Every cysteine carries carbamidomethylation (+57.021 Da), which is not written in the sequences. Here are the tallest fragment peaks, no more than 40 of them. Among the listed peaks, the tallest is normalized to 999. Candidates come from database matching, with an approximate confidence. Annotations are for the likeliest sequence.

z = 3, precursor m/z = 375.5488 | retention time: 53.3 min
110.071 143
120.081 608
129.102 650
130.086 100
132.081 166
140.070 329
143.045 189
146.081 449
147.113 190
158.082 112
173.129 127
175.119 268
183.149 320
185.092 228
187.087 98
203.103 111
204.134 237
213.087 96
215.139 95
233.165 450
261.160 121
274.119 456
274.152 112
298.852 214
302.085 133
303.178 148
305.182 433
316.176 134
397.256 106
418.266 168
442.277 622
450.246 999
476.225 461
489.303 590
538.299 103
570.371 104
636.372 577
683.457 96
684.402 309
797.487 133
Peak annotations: 129.102: y1-H2O+, 684.402: y6+, 298.852: y8+++, 147.113: y1+, 110.071: imm. H, 797.487: y7+, 203.103: a2+, 397.256: y3+, 130.086: y1-NH3+, 213.087: b2-H2O+
Possible identities:
1. ETPLSSIHLK | 0.90
Formula: C50H85N13O16
Mass error: +0.8 ppm
Explained intensity: 19%
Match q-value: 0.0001
From protein: Flavin prenyltransferase UbiX (ubiX, A0A857DI66)
Location: 122-131
Precursor neutral mass: 1123.625 Da
Stretches of unproven order: E1-T2, S5-I7, H8-L9
Probable co-eluting peptide: FRGDVEILKPGLR/4 at m/z 375.72, with 175.119: y1+, 442.277: y4+, 476.225: b4+, 570.371: y5+, 683.457: y6+

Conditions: Origin (species): Dehalobacter restrictus. Proteolytic enzyme: trypsin. Instrument = Orbitrap Exploris 480; fragmentation = HCD.